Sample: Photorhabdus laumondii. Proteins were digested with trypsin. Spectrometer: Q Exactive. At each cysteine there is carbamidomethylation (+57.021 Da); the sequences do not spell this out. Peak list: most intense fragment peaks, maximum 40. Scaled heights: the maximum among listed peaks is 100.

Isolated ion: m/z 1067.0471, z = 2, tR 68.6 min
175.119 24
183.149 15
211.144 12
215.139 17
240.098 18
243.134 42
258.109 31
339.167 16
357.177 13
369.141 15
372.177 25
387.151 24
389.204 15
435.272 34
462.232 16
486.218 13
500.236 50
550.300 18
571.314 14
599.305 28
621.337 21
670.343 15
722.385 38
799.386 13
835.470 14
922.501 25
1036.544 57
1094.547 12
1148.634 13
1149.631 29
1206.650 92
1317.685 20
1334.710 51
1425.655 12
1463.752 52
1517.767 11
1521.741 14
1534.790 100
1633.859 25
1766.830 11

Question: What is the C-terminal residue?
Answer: R, arginine.

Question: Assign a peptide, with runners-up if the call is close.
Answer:
  LEEQVAEQGINSLTADFLR [99%]

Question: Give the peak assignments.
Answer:
- 175.119: y1
- 215.139: a2
- 240.098: EQ-H2O internal
- 243.134: b2
- 258.109: EQ internal
- 339.167: EQV-H2O internal
- 357.177: EQV internal
- 369.141: EEQ-H2O internal
- 372.177: b3
- 387.151: EEQ internal
- 435.272: y3
- 486.218: EEQV internal
- 500.236: b4
- 550.300: y4
- 571.314: a5
- 599.305: b5
- 621.337: y5
- 670.343: b6
- 722.385: y6
- 799.386: b7
- 835.470: y7
- 922.501: y8
- 1036.544: y9
- 1149.631: y10
- 1206.650: y11
- 1317.685: y12-NH3
- 1334.710: y12
- 1463.752: y13
- 1517.767: y14-NH3
- 1534.790: y14
- 1633.859: y15

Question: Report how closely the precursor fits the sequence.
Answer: Computed m/z 1067.0448, giving +2.2 ppm error.

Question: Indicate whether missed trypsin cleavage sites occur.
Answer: No missed cleavages.